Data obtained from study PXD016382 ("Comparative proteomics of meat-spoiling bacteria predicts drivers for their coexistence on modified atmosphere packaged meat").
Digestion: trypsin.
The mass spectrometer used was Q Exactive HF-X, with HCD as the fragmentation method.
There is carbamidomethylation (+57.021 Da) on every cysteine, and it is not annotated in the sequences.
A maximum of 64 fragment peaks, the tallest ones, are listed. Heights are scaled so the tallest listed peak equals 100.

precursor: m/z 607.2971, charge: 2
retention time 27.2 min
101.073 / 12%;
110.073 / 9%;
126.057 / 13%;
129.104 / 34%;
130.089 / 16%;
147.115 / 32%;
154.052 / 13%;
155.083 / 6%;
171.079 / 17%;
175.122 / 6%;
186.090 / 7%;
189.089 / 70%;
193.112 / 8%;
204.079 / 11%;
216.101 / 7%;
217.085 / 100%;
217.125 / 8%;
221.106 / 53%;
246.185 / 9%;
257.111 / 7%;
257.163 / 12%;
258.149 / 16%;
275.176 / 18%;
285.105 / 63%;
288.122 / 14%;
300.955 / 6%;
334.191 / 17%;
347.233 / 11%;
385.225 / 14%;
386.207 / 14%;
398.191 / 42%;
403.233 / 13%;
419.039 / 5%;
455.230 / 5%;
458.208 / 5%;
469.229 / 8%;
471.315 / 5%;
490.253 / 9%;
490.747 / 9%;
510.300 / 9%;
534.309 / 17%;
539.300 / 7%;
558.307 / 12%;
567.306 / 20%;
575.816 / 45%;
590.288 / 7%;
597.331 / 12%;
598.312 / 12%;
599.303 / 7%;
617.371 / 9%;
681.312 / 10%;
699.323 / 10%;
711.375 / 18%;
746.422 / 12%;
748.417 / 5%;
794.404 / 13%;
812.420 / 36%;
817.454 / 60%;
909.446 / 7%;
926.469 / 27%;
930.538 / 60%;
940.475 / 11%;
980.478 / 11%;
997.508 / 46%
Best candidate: SEANTNSYTVK
Estimated probability: 99%
Molecular formula: C50H80N14O21 | Monoisotopic mass: 1212.5622 Da | Intensity explained: 40% | Backbone bonds with an ion: 9 of 10 | Peptide ends: one end was not made by the enzyme | Stretches of unproven order: S1-E2
Marked peaks: y1 +K at 147.115, y2 +V at 246.185, y3 +T at 347.233, y4 +Y at 510.300, y5 +S at 597.331, y6 +N at 711.375, y7 +T at 812.420, y8 +N at 926.469, y9 +A at 997.508, b2 +SE at 217.085, b3 +A at 288.122, y1-H2O at 129.104, y1-NH3 at 130.089, y8-NH3 at 909.446, y8-NH3^2 at 455.230, y9-NH3 at 980.478, y9-H2O^2 at 490.253, y9-NH3^2 at 490.747, a2 at 189.089, internal AN at 186.090, internal NT at 216.101